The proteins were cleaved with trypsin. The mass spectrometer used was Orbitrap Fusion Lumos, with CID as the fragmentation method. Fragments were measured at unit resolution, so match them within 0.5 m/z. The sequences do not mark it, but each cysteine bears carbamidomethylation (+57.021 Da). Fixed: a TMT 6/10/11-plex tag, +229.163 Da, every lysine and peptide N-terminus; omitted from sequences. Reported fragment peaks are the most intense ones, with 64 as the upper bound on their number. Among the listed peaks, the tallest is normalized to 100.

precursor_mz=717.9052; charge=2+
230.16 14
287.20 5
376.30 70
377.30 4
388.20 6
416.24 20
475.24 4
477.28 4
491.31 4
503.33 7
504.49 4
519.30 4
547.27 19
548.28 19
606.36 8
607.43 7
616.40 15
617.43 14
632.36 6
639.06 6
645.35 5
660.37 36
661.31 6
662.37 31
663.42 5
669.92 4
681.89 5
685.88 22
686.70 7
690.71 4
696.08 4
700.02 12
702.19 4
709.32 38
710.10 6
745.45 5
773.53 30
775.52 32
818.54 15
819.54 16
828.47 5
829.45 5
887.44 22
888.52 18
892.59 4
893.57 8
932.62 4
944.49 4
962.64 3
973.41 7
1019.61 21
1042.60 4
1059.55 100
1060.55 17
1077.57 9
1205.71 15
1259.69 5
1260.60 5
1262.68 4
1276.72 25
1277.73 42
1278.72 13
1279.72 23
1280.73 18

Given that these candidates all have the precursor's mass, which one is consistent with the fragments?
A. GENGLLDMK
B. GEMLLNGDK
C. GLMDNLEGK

B
Matched fragment ions of the b and y series: 6 for A, 16 for B and 3 for C.

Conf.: 99%
Peak annotations: b8 1059.55, y1 376.30, p-H2O++ 709.32, b4 660.37, y5 775.52, y4 662.37, b5 773.53, b6 887.44, y7 1019.61, b2 416.24, y3 548.28, b3 547.27, y6 888.52, b8 13C 1060.55, a4 632.36, b4 13C 661.31, y4-NH3 645.35, a5 745.45, y4 13C 663.42, b1 287.20, b8-NH3 1042.60, b7 944.49, y2 491.31, y1 13C 377.30, a3 519.30